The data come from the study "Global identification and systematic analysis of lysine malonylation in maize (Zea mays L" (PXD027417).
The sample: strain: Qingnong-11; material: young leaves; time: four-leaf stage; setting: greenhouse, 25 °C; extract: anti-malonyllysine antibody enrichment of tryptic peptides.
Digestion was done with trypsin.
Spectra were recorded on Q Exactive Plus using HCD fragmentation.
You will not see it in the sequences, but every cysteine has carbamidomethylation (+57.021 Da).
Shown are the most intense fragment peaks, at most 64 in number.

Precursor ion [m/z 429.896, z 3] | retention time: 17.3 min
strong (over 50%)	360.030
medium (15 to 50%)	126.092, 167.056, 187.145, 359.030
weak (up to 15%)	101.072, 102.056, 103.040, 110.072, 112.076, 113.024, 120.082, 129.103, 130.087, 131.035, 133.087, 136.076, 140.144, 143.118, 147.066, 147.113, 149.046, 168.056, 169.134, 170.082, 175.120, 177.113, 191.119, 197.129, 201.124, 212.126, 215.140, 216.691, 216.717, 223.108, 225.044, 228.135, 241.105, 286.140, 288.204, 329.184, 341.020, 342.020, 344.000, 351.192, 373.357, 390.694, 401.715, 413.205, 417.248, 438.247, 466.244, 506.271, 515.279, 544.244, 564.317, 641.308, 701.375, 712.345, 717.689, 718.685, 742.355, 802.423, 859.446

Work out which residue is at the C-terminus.
The residue is arginine (R).

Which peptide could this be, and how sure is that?
TLK[Malonyl]GTHFEIR
Assignment confidence: 99%
Other candidates: none in contention

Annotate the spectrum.
y1 +R: 175.120
y2 +I: 288.204
y3 +E: 417.248
y4 +F: 564.317
y5 +H: 701.375
y5^2+: 351.192
y6 +T: 802.423
y6^2+: 401.715
y7 +G: 859.446
b2 +TL: 215.140
b2-18: 197.129
a2: 187.145
E immonium: 102.056
H immonium: 110.072
F immonium: 120.082

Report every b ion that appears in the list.
b2.